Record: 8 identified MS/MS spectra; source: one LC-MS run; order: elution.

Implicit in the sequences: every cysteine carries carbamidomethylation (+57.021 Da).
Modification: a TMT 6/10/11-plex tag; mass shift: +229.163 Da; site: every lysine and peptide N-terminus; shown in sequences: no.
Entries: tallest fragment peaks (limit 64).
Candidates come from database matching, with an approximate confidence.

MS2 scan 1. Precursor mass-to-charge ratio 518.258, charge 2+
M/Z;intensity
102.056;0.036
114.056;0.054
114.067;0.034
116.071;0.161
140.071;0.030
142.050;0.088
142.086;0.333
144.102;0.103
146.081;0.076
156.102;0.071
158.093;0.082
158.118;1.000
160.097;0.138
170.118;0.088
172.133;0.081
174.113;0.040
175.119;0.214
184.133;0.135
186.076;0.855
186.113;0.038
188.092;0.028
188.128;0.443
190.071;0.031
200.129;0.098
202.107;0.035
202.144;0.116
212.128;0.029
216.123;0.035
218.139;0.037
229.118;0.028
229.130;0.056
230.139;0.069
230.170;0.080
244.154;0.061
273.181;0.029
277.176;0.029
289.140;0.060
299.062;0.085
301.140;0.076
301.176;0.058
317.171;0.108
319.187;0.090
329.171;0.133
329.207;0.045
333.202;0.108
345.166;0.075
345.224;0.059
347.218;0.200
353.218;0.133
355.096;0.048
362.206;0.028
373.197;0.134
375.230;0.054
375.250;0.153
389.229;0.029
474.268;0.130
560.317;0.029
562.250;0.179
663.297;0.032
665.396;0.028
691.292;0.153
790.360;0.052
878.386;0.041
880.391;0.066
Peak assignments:
y1 +R	175.119
y3 +VA	345.224
y4 +E	474.268
b3 +CGD	562.250
b4 +E	691.292
b5 +V	790.360
y1-NH3	158.093
y2-NH3	229.130
a1	362.206
a4	663.297
immonium E	102.056
tag ion	230.170
Best match: CGDEVAR (confidence 0.90)
Residues whose order the peaks leave open: C1-D3

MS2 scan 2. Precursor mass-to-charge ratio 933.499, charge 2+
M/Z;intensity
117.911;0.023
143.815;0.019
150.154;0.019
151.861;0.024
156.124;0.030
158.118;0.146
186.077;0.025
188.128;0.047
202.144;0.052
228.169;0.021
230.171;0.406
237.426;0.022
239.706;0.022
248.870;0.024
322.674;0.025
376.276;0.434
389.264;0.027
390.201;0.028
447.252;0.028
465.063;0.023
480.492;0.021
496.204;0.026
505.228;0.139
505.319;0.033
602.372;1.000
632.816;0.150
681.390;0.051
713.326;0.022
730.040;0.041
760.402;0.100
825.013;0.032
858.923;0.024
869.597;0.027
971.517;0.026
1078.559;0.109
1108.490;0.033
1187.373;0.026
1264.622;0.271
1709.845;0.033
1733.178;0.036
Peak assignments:
y1 +K	376.276
y2 +E	505.319
y3 +P	602.372
y8++	681.390
b1 +C	390.201
b2 +D	505.228
b5 +KTD	1078.559
b7 +AD	1264.622
b7++	632.816
tag ion	230.171
Best match: CDKTDADPEK (confidence 0.98)
Residues whose order the peaks leave open: K3-D5, A6-D7

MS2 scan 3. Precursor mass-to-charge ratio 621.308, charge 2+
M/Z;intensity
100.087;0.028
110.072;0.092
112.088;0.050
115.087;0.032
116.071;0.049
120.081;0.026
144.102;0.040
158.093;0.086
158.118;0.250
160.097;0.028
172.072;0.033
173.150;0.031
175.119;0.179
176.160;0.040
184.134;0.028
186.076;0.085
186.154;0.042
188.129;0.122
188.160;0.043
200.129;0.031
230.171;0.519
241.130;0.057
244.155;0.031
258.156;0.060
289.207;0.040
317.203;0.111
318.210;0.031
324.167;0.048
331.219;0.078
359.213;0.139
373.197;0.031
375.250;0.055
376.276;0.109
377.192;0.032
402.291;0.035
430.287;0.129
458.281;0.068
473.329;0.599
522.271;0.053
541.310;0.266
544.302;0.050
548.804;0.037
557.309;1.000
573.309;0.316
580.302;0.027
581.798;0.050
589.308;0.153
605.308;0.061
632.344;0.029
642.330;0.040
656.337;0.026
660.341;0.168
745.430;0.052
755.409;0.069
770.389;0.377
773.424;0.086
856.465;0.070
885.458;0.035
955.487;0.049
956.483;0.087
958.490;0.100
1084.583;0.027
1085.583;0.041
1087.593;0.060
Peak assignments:
y1 +R	175.119
b1 +E	359.213
b2 +V	458.281
b3 +D	573.309
b4 +S	660.341
b5 +L	773.424
y1-NH3	158.093
y2-CH4SO	258.156
y5-CH4SO	605.308
b4-H2O	642.330
b5-H2O	755.409
b6-CH4SO	856.465
a1	331.219
a2	430.287
a4	632.344
a5	745.430
precursor-CH4SO++	589.308
immonium R-NH3	112.088
tag ion	230.171
Best match: EVDSLM[Oxidation]M[Oxidation]R (confidence 0.99)
Residues whose order the peaks leave open: none

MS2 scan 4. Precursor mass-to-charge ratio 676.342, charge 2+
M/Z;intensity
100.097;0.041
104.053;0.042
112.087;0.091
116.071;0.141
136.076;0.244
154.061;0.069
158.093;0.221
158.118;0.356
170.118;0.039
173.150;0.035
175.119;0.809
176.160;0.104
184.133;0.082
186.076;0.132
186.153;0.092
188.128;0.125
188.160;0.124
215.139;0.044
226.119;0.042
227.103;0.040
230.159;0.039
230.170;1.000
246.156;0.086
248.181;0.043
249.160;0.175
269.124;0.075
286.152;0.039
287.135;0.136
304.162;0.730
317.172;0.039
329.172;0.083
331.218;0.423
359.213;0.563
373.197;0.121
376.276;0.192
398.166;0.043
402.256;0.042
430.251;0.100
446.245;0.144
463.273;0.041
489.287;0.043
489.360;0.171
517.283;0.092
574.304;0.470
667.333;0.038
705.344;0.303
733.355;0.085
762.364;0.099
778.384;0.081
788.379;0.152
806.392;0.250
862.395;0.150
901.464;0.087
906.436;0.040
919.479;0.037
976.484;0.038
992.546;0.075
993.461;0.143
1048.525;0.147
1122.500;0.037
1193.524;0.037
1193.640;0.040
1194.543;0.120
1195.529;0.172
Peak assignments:
y1 +R	175.119
y2 +E	304.162
y6	778.384
y7 +Q	906.436
y8 +S	993.461
b1 +E	359.213
b2 +S	446.245
b3 +Q	574.304
b4 +M	705.344
b5 +T	806.392
b6 +I	919.479
b7 +E	1048.525
y1-NH3	158.093
y2-H2O	286.152
y2-NH3	287.135
b5-H2O	788.379
b6-H2O	901.464
a1	331.218
precursor-H2O++	667.333
int TI	215.139
immonium M	104.053
immonium R-NH3	112.087
tag ion	230.170
Best match: ESQMTIEER (confidence 0.99)
Residues whose order the peaks leave open: none
Likely co-fragmented peptide: EASSEELK (2+), giving y1 376.276, b2 430.251, y2 489.360, b3 517.283, b5 733.355, b6 862.395, y7 992.546

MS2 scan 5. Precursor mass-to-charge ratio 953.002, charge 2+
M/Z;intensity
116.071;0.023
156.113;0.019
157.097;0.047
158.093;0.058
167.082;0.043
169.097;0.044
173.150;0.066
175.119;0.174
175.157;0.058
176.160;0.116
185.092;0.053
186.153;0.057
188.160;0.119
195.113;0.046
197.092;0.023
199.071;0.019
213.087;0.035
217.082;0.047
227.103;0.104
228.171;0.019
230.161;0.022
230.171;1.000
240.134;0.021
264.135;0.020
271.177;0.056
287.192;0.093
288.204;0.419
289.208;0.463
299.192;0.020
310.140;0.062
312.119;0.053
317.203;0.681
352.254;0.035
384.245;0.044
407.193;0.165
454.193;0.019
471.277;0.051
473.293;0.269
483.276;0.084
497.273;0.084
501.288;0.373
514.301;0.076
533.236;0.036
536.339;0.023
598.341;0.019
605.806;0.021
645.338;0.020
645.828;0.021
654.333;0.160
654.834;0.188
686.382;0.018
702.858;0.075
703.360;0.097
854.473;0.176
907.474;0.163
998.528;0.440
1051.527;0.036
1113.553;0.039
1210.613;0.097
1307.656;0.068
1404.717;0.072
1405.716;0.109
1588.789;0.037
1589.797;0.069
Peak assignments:
y1 +R	175.119
y2 +I	288.204
y4 +PE	514.301
y6 +AT	686.382
y8 +PA	854.473
y10 +GS	998.528
y11 +D	1113.553
y12 +P	1210.613
y12++	605.806
y13 +P	1307.656
y13++	654.333
y14 +P	1404.717
y14++	702.858
y16 +PS	1588.789
b1 +S	317.203
b3 +PS	501.288
b4 +P	598.341
b7 +PPD	907.474
b9 +GS	1051.527
y1-NH3	158.093
y2-NH3	271.177
y4-NH3	497.273
y13-NH3++	645.828
b3-H2O	483.276
a1	289.208
a3	473.293
int PS-CO	157.097
int PS-H2O	167.082
int PA	169.097
int PS	185.092
int PP	195.113
int PD	213.087
int PE	227.103
int PAA	240.134
int PPD	310.140
int PPPD	407.193
int PPDGS	454.193
tag ion	230.171
y13++ 13C	654.834
y14++ 13C	703.360
y14 13C	1405.716
y16 13C	1589.797
Best match: SPSPPPDGSPAATPEIR (confidence 0.99)
Residues whose order the peaks leave open: P2-S3, G8-S9, P10-A11, A12-T13, P14-E15

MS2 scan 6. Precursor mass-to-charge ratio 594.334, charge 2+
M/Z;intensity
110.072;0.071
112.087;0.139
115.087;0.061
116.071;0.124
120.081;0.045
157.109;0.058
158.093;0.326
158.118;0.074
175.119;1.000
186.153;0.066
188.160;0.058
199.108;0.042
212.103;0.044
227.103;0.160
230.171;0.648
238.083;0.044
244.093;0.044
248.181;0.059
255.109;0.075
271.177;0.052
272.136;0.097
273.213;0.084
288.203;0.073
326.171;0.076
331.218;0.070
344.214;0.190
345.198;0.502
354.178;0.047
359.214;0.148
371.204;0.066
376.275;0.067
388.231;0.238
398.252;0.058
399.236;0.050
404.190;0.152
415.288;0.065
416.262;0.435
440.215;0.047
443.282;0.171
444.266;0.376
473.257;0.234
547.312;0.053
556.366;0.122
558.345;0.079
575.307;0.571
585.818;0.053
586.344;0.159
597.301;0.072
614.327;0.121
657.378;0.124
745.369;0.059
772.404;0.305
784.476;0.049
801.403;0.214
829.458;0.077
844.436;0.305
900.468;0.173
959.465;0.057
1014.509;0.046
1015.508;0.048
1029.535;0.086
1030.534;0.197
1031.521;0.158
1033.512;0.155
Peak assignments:
y1 +R	175.119
y2 +L	288.203
y3 +Q	416.262
y7	829.458
b1 +E	359.214
b2 +N	473.257
b3 +I	586.344
b4 +A	657.378
b5 +D	772.404
b6 +Q	900.468
y1-H2O	157.109
y1-NH3	158.093
y2-NH3	271.177
y3-H2O	398.252
y3-NH3	399.236
a1	331.218
a3	558.345
precursor-NH3++	585.818
immonium R-NH3	112.087
tag ion	230.171
Best match: ENIADQLR (confidence 0.99)
Residues whose order the peaks leave open: none
Likely co-fragmented peptide: DVMPEVNR (2+), giving y3 388.231, b2 444.266, b3 575.307, y5 614.327, y6 745.369, b5 801.403, y7 844.436, b7 1014.509

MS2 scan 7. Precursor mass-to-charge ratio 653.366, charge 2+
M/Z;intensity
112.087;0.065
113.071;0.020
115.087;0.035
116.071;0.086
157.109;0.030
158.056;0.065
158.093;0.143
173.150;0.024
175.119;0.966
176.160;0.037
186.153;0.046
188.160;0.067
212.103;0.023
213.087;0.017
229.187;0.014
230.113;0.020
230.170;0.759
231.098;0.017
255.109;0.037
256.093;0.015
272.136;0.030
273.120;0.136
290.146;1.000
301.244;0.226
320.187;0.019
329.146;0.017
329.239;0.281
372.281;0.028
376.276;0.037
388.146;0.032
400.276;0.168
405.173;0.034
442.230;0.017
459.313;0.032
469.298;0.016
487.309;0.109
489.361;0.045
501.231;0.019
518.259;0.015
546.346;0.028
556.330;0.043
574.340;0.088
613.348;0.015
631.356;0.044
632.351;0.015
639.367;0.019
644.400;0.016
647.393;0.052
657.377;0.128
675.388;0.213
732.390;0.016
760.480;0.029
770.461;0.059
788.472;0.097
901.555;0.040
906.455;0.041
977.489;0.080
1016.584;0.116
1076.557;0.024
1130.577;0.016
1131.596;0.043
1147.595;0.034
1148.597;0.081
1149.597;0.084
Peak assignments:
y1 +R	175.119
y2 +D	290.146
y3 +D	405.173
y4 +L	518.259
y6 +TL	732.390
y8 +SS	906.455
y9 +A	977.489
b1 +V	329.239
b2 +A	400.276
b3 +S	487.309
b4 +S	574.340
b5 +T	675.388
b6 +L	788.472
b7 +L	901.555
b8 +D	1016.584
y1-H2O	157.109
y1-NH3	158.093
y2-H2O	272.136
y2-NH3	273.120
y3-NH3	388.146
y4-NH3	501.231
b3-H2O	469.298
b4-H2O	556.330
b5-H2O	657.377
b6-H2O	770.461
a1	301.244
a2	372.281
a3	459.313
a4	546.346
a5	647.393
a6	760.480
immonium R-NH3	112.087
tag ion	230.170
Best match: VASSTLLDDR (confidence 0.99)
Residues whose order the peaks leave open: none

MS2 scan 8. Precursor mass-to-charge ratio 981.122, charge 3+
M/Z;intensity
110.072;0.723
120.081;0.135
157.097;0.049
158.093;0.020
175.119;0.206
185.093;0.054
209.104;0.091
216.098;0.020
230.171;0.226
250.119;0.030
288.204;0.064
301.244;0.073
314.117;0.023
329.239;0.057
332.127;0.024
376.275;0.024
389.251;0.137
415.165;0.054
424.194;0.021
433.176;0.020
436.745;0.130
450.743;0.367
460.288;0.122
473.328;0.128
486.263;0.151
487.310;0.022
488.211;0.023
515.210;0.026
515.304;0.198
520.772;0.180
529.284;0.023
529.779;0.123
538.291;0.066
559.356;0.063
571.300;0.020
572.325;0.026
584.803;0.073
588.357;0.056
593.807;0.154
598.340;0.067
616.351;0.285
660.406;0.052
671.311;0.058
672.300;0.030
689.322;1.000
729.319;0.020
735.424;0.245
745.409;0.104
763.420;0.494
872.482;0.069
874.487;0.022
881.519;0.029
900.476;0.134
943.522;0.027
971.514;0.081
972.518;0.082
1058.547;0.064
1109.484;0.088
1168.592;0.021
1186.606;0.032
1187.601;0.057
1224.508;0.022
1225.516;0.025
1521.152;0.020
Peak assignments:
y1 +R	175.119
y6	689.322
y10	1109.484
y11 +D	1224.508
b1 +V	329.239
b3 +GE	515.304
b4 +T	616.351
b5 +F	763.420
b6 +H	900.476
b6++	450.743
b7 +A	971.514
b7++	486.263
b8 +S	1058.547
b8++	529.779
b9 +Q	1186.606
b9++	593.807
y1-NH3	158.093
y4-NH3	488.211
y6-H2O	671.311
y6-NH3	672.300
b4-H2O	598.340
b5-H2O	745.409
b8-H2O++	520.772
b9-H2O	1168.592
b9-H2O++	584.803
a1	301.244
a3	487.310
a4	588.357
a5	735.424
a6	872.482
a7	943.522
int PS-CO	157.097
int PS	185.093
int HA	209.104
int SQ	216.098
int PSM[Oxidation]-H2O	314.117
int PSM[Oxidation]	332.127
int HASQ	424.194
int PSM[Oxidation]T	433.176
int PSNSE	515.210
immonium H	110.072
immonium F	120.081
tag ion	230.171
b7 13C	972.518
y11 13C	1225.516
Best match: VGETFHASQPSM[Oxidation]TVDGFTDPSNSER (confidence 0.99)
Residues whose order the peaks leave open: G2-E3, P10-V14, G16-D19, P20-E24

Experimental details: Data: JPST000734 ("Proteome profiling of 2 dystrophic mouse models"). The analysed material came from Mus musculus. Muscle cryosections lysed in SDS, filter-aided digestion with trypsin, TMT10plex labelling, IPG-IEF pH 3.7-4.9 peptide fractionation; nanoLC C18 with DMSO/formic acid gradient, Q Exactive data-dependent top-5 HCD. Experimental condition: strain: C57BL/6 background; material: tibialis anterior muscle; health: mixed: healthy and Duchenne muscular dystrophy models; time: 80 weeks of age; multiplexed genotypes: wild type, mdx, mdx52 (3 mice each); fraction: IEF fraction 32. The enzyme used for digestion was trypsin. How were the spectra acquired? On Q Exactive, using HCD.